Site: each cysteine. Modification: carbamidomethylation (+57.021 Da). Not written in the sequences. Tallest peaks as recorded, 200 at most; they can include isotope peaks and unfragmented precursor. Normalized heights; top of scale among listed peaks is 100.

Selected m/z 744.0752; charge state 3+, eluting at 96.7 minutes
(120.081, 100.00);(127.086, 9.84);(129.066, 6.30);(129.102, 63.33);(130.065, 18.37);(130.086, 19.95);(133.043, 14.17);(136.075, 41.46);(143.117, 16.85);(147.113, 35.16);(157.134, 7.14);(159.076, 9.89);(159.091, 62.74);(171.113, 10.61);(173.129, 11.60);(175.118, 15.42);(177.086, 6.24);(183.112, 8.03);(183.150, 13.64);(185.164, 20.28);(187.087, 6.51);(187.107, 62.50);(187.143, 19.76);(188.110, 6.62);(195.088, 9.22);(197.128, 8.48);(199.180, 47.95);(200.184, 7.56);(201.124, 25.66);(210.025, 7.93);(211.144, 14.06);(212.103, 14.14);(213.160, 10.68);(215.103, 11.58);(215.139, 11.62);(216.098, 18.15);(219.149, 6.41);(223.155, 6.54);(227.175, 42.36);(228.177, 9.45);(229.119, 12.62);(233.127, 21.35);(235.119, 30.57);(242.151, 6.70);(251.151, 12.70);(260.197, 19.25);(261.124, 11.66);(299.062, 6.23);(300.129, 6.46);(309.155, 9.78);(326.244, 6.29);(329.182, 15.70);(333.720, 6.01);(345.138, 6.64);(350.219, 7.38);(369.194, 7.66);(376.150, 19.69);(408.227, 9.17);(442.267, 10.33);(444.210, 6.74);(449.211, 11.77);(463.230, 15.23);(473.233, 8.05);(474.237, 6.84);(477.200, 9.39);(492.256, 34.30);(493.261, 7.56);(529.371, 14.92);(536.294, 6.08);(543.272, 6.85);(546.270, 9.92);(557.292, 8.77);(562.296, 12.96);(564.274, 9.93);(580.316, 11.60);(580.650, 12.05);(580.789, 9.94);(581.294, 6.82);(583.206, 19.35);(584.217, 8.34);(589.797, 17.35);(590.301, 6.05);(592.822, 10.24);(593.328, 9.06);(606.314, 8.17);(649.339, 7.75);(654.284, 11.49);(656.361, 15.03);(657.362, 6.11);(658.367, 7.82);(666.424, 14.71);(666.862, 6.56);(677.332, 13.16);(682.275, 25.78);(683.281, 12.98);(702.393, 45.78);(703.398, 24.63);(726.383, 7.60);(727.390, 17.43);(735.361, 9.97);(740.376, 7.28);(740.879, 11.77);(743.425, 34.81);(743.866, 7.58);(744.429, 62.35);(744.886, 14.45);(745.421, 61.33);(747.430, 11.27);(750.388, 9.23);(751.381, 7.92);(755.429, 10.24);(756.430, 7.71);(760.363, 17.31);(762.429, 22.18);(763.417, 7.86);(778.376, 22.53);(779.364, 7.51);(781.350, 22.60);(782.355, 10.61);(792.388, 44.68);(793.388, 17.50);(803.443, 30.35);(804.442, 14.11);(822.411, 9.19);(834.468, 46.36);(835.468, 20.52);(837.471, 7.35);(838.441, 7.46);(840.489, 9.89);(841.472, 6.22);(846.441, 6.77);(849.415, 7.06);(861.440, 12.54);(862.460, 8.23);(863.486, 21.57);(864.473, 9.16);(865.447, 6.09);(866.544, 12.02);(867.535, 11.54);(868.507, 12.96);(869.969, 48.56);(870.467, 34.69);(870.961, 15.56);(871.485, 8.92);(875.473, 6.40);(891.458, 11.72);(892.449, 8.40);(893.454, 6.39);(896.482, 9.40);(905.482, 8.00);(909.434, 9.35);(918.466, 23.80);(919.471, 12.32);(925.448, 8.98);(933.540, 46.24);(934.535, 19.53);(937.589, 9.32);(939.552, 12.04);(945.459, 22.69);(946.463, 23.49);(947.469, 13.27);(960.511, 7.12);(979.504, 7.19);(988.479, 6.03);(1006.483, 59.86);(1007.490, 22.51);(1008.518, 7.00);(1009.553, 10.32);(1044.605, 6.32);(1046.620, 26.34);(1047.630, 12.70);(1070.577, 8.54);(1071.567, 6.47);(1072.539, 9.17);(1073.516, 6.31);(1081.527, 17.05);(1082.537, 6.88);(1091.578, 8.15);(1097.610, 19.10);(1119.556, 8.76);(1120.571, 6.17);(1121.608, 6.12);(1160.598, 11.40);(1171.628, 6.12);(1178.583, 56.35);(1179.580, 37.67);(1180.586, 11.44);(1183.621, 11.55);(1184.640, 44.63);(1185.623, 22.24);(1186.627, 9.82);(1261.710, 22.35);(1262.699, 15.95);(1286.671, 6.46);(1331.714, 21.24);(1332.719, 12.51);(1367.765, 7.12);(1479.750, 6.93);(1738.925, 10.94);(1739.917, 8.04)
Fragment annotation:
m/z 175.12: y1
m/z 492.26: y4
m/z 702.39: y6
m/z 803.44: y7
m/z 918.47: y8
m/z 1081.53: y9
m/z 1178.58: y10
m/z 589.80: y10^2+
m/z 837.47: y15^2+
m/z 213.16: b2
m/z 557.29: b5
m/z 656.36: b6
m/z 755.43: b7
m/z 868.51: b8
m/z 939.55: b9
m/z 580.79: y10-H2O^2+
m/z 185.16: a2
m/z 136.08: imm. Y
m/z 493.26: y4 isotope
m/z 581.29: y10-H2O^2+ isotope
m/z 590.30: y10^2+ isotope
m/z 657.36: b6 isotope
m/z 703.40: y6 isotope
m/z 756.43: b7 isotope
m/z 804.44: y7 isotope
m/z 919.47: y8 isotope
m/z 1082.54: y9 isotope
m/z 1179.58: y10 isotope
m/z 1180.59: y10 2nd isotope
Potential peptides:
1. LVDTQVVLALPYDTPIPGYR, near certain
Chemical formula: C104H164N24O30 | Mass error: -0.3 ppm | Bonds covered: 13 of 19 | Observed mass: 2229.204 Da

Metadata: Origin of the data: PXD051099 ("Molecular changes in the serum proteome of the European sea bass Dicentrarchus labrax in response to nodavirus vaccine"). The sample was prepared from Dicentrarchus labrax. Sample conditions: material: blood serum. Protease: trypsin. Spectra from Orbitrap Exploris 480.